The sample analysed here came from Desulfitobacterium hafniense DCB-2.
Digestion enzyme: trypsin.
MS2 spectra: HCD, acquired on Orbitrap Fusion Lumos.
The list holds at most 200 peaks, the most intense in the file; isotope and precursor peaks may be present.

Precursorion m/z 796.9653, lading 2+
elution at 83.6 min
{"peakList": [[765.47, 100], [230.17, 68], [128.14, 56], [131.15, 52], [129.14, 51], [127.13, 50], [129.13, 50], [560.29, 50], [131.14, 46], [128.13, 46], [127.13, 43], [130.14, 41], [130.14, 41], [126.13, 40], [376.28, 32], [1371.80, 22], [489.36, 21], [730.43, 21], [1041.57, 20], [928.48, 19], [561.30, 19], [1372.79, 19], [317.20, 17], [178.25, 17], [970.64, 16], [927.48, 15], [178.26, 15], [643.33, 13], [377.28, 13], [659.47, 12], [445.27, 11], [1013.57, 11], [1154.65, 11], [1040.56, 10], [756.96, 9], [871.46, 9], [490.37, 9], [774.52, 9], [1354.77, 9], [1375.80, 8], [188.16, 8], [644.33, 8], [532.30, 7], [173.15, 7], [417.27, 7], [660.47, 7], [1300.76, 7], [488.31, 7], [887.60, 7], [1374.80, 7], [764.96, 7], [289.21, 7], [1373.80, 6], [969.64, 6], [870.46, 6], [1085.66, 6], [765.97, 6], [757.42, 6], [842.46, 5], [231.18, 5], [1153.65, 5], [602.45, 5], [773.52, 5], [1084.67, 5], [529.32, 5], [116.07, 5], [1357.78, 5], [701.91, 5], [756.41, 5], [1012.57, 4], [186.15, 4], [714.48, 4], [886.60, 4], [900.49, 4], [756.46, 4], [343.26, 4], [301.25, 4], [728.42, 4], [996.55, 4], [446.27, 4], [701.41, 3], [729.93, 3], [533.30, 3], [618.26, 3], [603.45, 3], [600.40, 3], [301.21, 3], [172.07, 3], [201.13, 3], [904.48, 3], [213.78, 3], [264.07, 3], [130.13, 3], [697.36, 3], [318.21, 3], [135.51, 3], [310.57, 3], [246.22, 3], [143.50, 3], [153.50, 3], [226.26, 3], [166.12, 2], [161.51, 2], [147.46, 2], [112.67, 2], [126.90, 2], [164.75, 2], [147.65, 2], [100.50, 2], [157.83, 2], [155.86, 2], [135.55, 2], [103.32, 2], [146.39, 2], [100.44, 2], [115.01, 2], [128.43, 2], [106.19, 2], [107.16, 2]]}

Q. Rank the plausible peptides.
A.
1) [TMT6plex]-SQDM[Oxidation]LNGILK[TMT6plex], 0.99

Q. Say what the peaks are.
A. 230.17 whole tag; 128.14 tag reporter; 131.15 tag reporter; 129.14 tag reporter; 127.13 tag reporter; 129.13 tag reporter; 560.29 b3; 131.14 tag reporter; 128.13 tag reporter; 127.13 tag reporter; 130.14 tag reporter; 130.14 tag reporter; 126.13 tag reporter; 376.28 y1; 489.36 y2; 561.30 b3+i; 317.20 b1; 927.48 b7-CH4SO; 643.33 b4-CH4SO; 377.28 y1+i; 659.47 y4; 445.27 b2; 1040.56 b8-CH4SO; 490.37 y2+i; 644.33 b4-CH4SO+i; 532.30 a3; 417.27 a2; 660.47 y4+i; 764.96 p-CH4SO²⁺; 289.21 a1; 969.64 y7-CH4SO; 870.46 b6-CH4SO; 1085.66 y8-CH4SO+i; 231.18 whole tag+i; 1153.65 b9-CH4SO; 602.45 y3; 773.52 y5; 1084.67 y8-CH4SO; 756.41 b5-CH4SO; 886.60 y6; 446.27 b2+i; 533.30 a3+i; 603.45 y3+i; 130.13 tag reporter; 318.21 b1+i

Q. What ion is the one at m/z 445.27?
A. That peak, m/z 445.27, is b2: the first 2 residues (SQ), charge 1+.

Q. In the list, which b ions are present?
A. b1, b2 and b3.